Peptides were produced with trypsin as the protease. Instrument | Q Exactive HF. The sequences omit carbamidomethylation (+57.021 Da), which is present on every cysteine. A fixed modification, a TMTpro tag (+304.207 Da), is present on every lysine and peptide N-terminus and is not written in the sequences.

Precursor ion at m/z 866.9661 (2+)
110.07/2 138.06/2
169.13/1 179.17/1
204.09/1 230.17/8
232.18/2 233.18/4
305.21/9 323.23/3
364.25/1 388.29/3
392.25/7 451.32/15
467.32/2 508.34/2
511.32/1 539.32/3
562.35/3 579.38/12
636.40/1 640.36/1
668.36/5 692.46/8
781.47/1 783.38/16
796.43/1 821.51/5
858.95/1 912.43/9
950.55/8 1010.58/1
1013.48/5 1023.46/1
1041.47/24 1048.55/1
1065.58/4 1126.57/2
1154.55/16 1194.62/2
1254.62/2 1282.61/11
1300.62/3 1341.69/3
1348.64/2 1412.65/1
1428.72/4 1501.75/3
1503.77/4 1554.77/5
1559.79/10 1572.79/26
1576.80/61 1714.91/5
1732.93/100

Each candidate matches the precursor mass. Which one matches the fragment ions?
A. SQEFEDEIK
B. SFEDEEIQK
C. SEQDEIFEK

Answer: B (SFEDEEIQK). b and y ions matched: 5 for A, 16 for B and 4 for C.

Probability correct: 99%
Ions assigned: prec (1732.93), b6 (1041.47), b7 (1154.55), b4 (783.38), y1 (451.32), y2 (579.38), b8 (1282.61), b5 (912.43), cleaved tag (305.21), y3 (692.46), y5 (950.55), b1 (392.25), b3 (668.36), a6 (1013.48), y4 (821.51), y6 (1065.58), y2-NH3 (562.35), y8 (1341.69), b2 (539.32), y7 (1194.62), a7 (1126.57), a8 (1254.62), a1 (364.25), a2 (511.32), a3 (640.36), y6-NH3 (1048.55), b6-H2O (1023.46)